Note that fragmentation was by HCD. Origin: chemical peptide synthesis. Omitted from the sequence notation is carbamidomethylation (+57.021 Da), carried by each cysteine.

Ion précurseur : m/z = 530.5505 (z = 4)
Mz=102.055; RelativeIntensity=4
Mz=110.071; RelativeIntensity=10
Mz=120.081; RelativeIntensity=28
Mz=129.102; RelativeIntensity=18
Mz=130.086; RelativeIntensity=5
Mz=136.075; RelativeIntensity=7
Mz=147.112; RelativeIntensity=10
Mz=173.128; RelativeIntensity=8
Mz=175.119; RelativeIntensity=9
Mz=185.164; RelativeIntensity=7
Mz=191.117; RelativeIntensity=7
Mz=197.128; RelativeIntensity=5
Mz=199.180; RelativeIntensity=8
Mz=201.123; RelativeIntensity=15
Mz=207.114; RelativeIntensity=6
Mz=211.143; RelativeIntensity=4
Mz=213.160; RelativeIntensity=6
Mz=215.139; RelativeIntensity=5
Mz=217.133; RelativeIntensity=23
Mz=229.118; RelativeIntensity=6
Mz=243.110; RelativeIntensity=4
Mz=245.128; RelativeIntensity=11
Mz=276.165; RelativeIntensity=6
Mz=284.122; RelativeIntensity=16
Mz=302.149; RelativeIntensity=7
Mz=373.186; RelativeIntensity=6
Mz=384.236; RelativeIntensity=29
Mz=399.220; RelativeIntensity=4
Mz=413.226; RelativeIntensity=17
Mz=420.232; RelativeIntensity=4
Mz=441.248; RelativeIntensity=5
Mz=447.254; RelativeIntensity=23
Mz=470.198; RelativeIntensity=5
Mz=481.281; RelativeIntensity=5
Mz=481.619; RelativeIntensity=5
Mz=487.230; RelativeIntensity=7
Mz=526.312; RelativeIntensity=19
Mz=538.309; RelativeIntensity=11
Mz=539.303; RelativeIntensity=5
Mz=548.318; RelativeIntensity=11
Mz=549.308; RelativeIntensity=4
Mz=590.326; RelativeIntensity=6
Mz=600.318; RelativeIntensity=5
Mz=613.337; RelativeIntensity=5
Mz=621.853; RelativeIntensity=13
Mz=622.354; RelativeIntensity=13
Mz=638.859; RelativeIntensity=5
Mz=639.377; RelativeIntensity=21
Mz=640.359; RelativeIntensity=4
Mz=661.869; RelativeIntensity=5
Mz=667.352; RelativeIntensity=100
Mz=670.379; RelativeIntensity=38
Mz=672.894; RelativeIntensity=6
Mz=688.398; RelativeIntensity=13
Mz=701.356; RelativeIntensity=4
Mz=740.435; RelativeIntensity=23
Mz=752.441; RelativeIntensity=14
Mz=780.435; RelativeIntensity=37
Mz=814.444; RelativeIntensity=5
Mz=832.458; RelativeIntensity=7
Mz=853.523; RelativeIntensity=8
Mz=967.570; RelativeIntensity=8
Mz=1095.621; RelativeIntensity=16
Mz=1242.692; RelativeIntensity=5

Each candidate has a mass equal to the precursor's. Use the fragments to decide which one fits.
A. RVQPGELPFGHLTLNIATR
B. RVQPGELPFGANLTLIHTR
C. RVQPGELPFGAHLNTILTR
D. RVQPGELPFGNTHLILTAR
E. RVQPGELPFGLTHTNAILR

Answer: B

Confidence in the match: almost certain
Annotated peaks:
175.119 y1
276.165 y2
413.226 y3
207.114 y3++
526.312 y4
740.435 y6
853.523 y7
967.570 y8
1095.621 y10
548.318 y10++
1242.692 y11
621.853 y11++
670.379 y12++
447.254 y12+++
384.236 b3
481.281 b4
538.309 b5
667.352 b6
780.435 b7
539.303 y10-H2O++
613.337 y11-NH3++
661.869 y12-NH3++
120.081 b2-NH3++
752.441 a7
197.128 int LT-H2O
211.143 int LP
215.139 int LT
217.133 int PF-CO
243.110 int GAN
245.128 int PF
284.122 int PGE
302.149 int PFG
373.186 int PFGA
487.230 int PFGAN
102.055 immonium E
110.071 immonium H
622.354 y11++ iso1